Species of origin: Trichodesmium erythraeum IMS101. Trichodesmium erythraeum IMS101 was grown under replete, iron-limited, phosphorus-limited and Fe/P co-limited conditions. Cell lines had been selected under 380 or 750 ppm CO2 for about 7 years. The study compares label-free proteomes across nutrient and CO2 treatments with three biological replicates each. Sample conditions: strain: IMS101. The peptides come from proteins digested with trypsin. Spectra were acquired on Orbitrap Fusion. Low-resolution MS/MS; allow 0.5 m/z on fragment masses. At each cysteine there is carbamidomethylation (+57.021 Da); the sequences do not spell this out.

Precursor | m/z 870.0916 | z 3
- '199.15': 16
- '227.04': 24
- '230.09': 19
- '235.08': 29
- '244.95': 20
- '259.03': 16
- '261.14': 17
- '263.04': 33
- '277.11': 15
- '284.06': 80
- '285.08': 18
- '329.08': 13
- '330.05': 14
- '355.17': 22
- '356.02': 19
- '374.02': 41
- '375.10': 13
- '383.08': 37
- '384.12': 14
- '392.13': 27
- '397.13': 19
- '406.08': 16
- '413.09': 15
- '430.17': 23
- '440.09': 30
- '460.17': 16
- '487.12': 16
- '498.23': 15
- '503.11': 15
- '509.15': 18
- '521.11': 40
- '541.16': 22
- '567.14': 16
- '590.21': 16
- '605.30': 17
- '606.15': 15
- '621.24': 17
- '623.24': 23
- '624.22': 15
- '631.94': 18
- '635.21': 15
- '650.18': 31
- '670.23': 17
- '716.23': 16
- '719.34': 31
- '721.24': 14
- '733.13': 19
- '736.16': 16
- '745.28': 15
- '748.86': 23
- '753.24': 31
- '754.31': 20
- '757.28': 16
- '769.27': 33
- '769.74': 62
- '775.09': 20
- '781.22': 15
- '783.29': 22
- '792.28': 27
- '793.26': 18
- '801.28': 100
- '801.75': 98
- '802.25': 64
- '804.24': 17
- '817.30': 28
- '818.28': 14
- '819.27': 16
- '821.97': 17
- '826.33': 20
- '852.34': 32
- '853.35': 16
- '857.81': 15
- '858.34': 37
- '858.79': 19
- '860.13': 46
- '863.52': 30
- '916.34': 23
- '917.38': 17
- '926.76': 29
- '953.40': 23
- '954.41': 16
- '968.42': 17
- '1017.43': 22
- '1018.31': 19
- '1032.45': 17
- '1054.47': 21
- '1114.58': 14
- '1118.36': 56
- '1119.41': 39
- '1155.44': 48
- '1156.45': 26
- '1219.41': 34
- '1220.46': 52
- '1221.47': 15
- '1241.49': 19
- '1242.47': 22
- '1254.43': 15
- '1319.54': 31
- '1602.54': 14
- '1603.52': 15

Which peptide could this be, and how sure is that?
- FDEEFLILPGEVTTTVM[Oxidation]ETHQR (99%)

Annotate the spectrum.
440.09	y3
541.16	y4
670.23	y5
817.30	y6
916.34	y7
1017.43	y8
509.15	y8^2
1118.36	y9
1219.41	y10
753.24	y13^2
801.28	y14^2
858.34	y15^2
263.04	b2
392.13	b3
521.11	b4
781.22	b6
244.95	b2-H2O
374.02	b3-H2O
235.08	a2
375.10	b3-H2O M+1
818.28	y6 M+1
917.38	y7 M+1
1119.41	y9 M+1